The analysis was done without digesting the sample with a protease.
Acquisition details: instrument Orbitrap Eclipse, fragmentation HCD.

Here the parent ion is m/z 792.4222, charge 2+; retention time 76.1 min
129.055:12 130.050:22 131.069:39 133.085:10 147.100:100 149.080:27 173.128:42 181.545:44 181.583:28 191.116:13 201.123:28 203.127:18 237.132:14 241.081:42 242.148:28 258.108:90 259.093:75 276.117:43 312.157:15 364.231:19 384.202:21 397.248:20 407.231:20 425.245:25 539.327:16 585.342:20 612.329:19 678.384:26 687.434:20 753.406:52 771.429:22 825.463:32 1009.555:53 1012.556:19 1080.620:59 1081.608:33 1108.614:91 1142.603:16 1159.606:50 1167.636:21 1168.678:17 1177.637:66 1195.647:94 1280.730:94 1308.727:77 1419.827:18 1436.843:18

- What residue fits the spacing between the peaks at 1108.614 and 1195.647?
  Gap 87.033: serine (S), residue mass 87.032.

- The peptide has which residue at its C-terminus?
  Glutamate (E)

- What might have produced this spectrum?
  (pyro)-QLSLPRFPSVSLQE, confident

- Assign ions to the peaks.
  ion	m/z
a12	1280.73
b11	1195.65
b10	1108.61
y2-H2O	258.11
b12	1308.73
y2-NH3	259.09
b11-H2O	1177.64
a10	1080.62
b9	1009.56
y10	1159.61
y2	276.12
internal-LS-CO	173.13
b7	825.46
internal-LS	201.12
internal-LQ	242.15
b6	678.38
b4	425.25
y1-H2O	130.05
b4-H2O	407.23
y10-NH3	1142.60
b3	312.16